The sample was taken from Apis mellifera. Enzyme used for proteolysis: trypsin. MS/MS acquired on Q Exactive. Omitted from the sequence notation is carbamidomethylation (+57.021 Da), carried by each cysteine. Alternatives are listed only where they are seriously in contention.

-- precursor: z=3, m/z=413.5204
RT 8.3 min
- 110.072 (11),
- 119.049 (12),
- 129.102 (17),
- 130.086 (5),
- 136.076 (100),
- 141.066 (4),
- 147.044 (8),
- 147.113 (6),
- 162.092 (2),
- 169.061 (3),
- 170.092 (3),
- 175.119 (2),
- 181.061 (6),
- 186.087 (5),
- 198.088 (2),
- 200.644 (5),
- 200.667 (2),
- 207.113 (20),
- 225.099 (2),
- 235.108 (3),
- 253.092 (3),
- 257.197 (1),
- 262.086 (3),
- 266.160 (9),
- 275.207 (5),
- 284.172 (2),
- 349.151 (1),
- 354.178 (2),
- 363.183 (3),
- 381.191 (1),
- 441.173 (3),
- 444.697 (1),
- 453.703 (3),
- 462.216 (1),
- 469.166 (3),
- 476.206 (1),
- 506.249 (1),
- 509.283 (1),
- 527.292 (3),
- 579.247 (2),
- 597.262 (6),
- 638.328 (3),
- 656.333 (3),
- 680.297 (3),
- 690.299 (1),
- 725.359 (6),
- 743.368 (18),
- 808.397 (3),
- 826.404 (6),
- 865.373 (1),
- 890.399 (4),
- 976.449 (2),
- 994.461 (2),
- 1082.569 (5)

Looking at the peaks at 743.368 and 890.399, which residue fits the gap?
Gap: 147.031 | Match: methionine (M) with oxidation | Residue mass: 147.035

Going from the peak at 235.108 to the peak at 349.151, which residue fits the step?
The step is 114.043; asparagine (N) has residue mass 114.043 and matches it.

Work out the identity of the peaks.
147.113 y1 +K
275.207 y2 +K
527.292 y4 +DH
656.333 y5 +E
743.368 y6 +S
890.399 y7 +M(+15.99)
235.108 b2 +YA
349.151 b3 +N
129.102 y1-18
130.086 y1-17
257.197 y2-18
509.283 y4-18
638.328 y5-18
725.359 y6-18
363.183 y6-18^2
826.404 y7-64
207.113 a2
186.087 internal-AN
225.099 internal-DH-28
253.092 internal-DH
262.086 internal-NM(+15.99)
266.160 internal-HK
469.166 internal-SEDH
110.072 immonium H
136.076 immonium Y

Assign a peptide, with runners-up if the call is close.
* YANM(+15.99)SEDHKK, probability 99%

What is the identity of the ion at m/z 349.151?
The signal at m/z 349.151 is annotated b3: the first 3 residues (YAN), charge 1+.

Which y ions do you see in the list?
y1, y2, y4, y5, y6 and y7.

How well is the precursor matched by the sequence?
-0.3 ppm, based on a calculated m/z of 413.5205.